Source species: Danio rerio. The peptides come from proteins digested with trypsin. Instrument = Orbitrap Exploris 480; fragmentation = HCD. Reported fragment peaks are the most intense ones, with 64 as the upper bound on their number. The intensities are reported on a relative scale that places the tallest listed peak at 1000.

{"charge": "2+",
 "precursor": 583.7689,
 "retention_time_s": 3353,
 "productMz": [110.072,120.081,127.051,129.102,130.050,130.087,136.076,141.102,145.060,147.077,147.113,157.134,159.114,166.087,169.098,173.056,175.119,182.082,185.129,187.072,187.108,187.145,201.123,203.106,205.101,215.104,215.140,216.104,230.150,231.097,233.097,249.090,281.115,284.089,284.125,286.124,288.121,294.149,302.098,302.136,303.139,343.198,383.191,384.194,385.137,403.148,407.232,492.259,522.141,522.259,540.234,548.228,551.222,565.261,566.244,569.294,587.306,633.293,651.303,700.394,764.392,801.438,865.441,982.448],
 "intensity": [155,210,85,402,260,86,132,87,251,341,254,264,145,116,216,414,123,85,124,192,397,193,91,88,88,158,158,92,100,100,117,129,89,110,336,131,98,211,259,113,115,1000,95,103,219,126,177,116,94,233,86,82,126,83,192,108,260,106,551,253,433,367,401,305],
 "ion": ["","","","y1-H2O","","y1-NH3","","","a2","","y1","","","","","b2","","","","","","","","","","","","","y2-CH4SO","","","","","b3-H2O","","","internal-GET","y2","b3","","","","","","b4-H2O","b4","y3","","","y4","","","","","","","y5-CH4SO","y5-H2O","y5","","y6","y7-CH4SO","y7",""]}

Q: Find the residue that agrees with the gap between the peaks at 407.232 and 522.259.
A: Subtraction gives 115.027, which matches the residue mass of aspartate (D) (115.027).

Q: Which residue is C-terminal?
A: Lysine, K.

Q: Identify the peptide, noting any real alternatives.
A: DGETLEDLM[+15.9949]K
Estimated confidence: 99%

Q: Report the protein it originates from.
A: Plastin-3 (pls3, Q6DG81), residues 253 to 262.

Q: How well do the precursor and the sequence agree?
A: The calculated value is m/z 583.7659, and the resulting error is +5.1 ppm.

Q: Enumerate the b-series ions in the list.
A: b2, b3 and b4.